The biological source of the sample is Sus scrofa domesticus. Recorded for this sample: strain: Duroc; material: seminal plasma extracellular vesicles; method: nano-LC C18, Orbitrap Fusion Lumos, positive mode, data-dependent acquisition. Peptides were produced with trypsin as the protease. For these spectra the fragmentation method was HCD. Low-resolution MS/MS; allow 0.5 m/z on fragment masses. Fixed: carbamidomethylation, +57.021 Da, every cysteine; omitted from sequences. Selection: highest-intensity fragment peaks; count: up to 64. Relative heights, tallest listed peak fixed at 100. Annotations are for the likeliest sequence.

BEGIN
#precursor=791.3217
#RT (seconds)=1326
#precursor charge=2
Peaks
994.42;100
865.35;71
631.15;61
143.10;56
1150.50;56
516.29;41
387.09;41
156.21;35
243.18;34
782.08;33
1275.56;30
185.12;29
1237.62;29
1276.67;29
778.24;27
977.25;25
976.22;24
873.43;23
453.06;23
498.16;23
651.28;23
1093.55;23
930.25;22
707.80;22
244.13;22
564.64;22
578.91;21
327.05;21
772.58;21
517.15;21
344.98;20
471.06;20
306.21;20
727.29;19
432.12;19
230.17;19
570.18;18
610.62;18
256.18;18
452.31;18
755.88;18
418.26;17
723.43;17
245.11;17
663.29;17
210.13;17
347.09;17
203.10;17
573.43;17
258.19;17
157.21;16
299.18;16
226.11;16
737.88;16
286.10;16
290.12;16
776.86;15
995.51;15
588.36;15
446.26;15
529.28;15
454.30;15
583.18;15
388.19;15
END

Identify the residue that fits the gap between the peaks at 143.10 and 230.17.
For a gap of 87.07, the match is serine (S), with residue mass 87.03.

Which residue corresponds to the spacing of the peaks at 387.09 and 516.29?
A difference of 129.20 is observed; it matches glutamate (E), residue mass 129.04.

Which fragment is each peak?
156.21,y1+
243.18,y2+
387.09,y4+
516.29,y5+
631.15,y6+
778.24,y7+
865.35,y8+
994.42,y9+
1093.55,y10+
1150.50,y11+
1237.62,y12+
755.88,y15++
143.10,b2+
230.17,b3+
344.98,b4+
432.12,b5+
588.36,b7+
327.05,b4-H2O+
570.18,b7-H2O+
498.16,y5-H2O+ or y9++
782.08,parent-H2O++
388.19,y4+ M+1
995.51,y9+ M+1

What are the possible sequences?
AASDSGVESFDEGSSH (prob. 99%)

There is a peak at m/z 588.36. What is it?
m/z 588.36 represents b7+, namely the first 7 residues (AASDSGV), charge 1+.

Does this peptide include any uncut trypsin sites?
Missed cleavages: none.